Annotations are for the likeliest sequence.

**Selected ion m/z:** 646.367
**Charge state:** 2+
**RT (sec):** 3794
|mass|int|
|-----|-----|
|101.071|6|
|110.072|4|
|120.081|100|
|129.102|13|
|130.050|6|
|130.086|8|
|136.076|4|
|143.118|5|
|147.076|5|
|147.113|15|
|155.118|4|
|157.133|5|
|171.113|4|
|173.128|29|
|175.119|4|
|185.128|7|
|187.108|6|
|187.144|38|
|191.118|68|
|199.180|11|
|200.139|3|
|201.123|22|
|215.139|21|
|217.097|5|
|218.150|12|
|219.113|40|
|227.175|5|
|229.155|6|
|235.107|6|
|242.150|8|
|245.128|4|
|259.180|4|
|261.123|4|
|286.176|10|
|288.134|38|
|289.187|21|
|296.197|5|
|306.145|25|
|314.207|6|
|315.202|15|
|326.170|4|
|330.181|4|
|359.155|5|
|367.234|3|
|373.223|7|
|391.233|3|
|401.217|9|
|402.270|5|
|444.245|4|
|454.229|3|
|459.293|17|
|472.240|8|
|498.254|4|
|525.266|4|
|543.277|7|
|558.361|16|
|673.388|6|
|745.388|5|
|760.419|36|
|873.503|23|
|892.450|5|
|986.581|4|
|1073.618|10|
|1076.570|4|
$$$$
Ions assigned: {"147.113": "y_1 +K", "218.150": "y_2 +A", "289.187": "y_3 +A", "402.270": "y_4 +L", "459.293": "y_5 +G", "558.361": "y_6 +V", "673.388": "y_7 +D", "760.419": "y_8 +S", "873.503": "y_9 +L", "986.581": "y_10 +L", "1073.618": "y_11 +S", "219.113": "b_2 +AF", "306.145": "b_3 +S", "129.102": "y_1-H2O", "130.086": "y_1-NH3", "200.139": "y_2-H2O", "201.123": "y_2-NH3", "288.134": "b_3-H2O", "401.217": "b_4-H2O", "191.118": "a_2", "143.118": "int. GL-CO", "157.133": "int. LA-CO", "171.113": "int. GL", "185.128": "int. LA", "199.180": "int. LL-CO", "217.097": "int. FS-H2O", "227.175": "int. LL", "235.107": "int. FS", "242.150": "int. GLA", "296.197": "int. SLL-H2O", "314.207": "int. SLL", "359.155": "int. SDVG", "120.081": "immonium F"}
First choice: AFSLLSDVGLAAK, 99%
Mods: none | Calculated mass: 1290.7184 Da | Intensity explained: 70% | Backbone bonds with an ion: 11 of 12 | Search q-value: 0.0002 | Measured neutral mass: 1290.719 Da
Likely interfering peptide: TIALFGPFEPAK (2+, m/z 645.86): b_2 215.139, b_3 286.176, y_3 315.202, y_4 444.245, y_7 745.388, y_8 892.450, y_10 1076.570

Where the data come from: Taxon: Synechococcus elongatus PCC 7942 = FACHB-805. The sample: strain: PCC 7942; material: isolated thylakoid membranes; genotype: wild type; medium: BG11; treatment: growth light (40 µmol photons m-2 s-1); time: 14 days. The proteins underwent trypsin digestion. The mass spectrometer used for acquisition was Q Exactive.